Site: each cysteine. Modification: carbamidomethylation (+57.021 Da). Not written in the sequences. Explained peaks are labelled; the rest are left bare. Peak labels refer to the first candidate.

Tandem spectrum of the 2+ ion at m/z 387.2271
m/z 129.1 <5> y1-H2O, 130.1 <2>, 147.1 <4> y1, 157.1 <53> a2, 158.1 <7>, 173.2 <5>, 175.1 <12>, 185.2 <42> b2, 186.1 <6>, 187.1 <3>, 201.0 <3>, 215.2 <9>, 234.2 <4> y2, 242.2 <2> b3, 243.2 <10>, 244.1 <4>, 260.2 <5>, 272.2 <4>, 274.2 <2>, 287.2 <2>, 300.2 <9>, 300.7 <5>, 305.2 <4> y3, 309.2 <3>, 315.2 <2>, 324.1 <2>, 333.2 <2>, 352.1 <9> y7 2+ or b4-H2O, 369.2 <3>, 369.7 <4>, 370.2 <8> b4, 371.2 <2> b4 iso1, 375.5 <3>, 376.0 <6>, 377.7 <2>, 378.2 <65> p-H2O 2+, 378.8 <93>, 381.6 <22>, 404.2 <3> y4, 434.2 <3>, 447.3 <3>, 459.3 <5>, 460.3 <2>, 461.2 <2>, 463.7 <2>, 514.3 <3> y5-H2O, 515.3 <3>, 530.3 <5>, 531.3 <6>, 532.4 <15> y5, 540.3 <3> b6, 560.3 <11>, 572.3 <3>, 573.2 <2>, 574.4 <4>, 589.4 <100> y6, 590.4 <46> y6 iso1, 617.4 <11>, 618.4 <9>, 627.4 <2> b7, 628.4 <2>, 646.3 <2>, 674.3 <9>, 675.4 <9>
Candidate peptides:
- AIGQVASK 0.99
Modified residues: none | Elemental formula: C33H60N10O11 | Calculated mass: 772.4443 Da | Explained intensity: 54% | Neutral mass: 772.440 Da

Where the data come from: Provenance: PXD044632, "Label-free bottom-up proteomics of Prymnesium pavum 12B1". Sample origin: Prymnesium parvum. The proteins were cleaved with trypsin. Acquisition details: instrument Orbitrap Fusion, fragmentation CID. MS2 resolution: low (0.5 m/z tolerance).